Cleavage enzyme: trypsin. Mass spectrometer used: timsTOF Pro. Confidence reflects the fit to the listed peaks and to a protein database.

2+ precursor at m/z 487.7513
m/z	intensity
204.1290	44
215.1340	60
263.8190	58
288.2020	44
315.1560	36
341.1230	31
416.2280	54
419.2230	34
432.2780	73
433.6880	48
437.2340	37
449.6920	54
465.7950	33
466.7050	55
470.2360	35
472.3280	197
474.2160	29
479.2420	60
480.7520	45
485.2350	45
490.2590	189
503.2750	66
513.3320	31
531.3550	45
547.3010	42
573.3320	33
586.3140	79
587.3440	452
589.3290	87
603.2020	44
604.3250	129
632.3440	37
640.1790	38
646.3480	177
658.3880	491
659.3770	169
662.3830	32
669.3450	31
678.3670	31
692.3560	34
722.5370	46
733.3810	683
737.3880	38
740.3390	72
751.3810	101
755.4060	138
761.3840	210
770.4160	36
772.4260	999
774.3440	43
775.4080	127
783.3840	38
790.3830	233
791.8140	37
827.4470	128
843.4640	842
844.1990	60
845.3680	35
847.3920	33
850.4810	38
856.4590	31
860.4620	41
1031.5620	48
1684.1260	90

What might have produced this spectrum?
MANADIAIR
Estimated confidence: firm
Not ruled out: -

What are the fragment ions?
288.2020 [y2], 472.3280 [y4], 587.3440 [y5], 658.3880 [y6], 772.4260 [y7], 843.4640 [y8], 755.4060 [y7-17], 479.2420 [precursor-17^2]

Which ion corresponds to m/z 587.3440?
It is y5 at m/z 587.3440: the last 5 residues (DIAIR), charge 1+.

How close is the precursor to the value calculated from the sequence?
A theoretical m/z of 487.7580 puts the error at -13.8 ppm.

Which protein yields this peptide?
OBG-type G domain-containing protein (PDIGIT_LOCUS6088, A0A9W4UB50), residues 260 to 268.

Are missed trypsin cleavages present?
No missed cleavages.